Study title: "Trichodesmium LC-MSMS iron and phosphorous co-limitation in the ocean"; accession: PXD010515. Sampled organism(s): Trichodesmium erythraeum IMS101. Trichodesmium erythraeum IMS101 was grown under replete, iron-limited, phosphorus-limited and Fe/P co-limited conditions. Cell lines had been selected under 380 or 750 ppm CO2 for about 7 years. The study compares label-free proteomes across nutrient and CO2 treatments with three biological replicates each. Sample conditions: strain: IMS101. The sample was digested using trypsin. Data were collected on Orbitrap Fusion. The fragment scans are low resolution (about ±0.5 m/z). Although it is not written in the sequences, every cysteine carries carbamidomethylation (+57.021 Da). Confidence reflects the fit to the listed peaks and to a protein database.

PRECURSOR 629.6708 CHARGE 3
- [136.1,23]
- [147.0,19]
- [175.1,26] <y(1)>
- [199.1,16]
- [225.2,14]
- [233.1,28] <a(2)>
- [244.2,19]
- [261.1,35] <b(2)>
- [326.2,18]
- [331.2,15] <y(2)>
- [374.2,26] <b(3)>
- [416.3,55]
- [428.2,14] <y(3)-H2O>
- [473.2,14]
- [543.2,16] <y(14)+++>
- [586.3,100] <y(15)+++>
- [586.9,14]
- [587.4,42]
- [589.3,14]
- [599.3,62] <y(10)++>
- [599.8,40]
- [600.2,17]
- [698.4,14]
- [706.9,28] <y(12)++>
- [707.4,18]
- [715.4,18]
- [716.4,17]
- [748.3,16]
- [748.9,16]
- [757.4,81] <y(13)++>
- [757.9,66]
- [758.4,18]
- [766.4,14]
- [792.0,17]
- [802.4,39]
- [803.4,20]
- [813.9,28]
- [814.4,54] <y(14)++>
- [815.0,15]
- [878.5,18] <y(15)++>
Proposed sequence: MEITSKPVELEAIDRR [90%]
PTMs: none
Elemental formula: C80H139N23O27S
Theoretical neutral mass: 1885.9931 Da
Precursor mass error: -1.4 ppm
Bond coverage: 7 of 15
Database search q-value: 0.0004
Organism: Trichodesmium erythraeum
Stretches of unproven order: S5-K6, P7-D14